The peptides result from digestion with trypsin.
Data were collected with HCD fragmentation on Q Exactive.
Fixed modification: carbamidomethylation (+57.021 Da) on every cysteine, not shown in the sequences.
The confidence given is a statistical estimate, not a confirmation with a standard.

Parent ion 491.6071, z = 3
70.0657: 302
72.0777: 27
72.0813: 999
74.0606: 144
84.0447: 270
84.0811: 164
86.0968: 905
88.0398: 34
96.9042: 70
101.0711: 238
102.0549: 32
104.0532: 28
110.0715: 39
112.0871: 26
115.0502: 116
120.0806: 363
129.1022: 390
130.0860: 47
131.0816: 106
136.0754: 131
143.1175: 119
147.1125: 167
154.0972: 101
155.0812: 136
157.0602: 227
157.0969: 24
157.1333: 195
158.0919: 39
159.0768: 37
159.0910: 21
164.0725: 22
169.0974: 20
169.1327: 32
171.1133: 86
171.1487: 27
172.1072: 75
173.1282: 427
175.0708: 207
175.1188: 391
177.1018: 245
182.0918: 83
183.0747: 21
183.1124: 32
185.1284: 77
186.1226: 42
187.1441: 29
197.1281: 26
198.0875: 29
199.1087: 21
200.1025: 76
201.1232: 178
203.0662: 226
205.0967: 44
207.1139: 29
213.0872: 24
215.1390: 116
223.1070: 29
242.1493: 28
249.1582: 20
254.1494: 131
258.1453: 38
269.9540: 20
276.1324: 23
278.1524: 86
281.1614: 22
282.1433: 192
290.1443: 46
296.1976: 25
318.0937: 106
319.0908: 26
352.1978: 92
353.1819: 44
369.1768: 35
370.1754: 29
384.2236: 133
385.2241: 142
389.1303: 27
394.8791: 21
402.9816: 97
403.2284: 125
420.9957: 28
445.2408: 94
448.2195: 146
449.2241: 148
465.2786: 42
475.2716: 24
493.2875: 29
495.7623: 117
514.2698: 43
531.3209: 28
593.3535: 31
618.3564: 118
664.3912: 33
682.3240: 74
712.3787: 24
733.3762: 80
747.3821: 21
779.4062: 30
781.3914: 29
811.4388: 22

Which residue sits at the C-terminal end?
Arginine, symbol R.

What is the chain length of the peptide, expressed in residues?
14 residues long.

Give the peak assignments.
mz,ion
72.0813,V immonium
74.0606,T immonium
84.0447,Q-NH3 immonium
84.0811,K-NH3 immonium
86.0968,L/I immonium
88.0398,D immonium
101.0711,a1
112.0871,R-NH3 immonium
158.0919,y1-NH3
172.1072,a2
175.1188,y1
182.0918,b2-H2O
183.0747,b2-NH3
200.1025,b2
242.1493,AVA internal
258.1453,TGV internal
281.1614,b3-H2O
282.1433,b3-NH3
290.1443,y2
352.1978,b4-H2O
353.1819,b4-NH3
385.2241,y3-H2O
403.2284,y3
445.2408,y8++
465.2786,b5-H2O
495.7623,y9++
531.3209,y4
618.3564,y5
733.3762,y6

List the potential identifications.
QAVAITGVDSKLDR 0.99

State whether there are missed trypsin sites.
The sequence shows 1: after K11.

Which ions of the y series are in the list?
y1, y2, y3, y4, y5, y6, y8 and y9.

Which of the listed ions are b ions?
b2.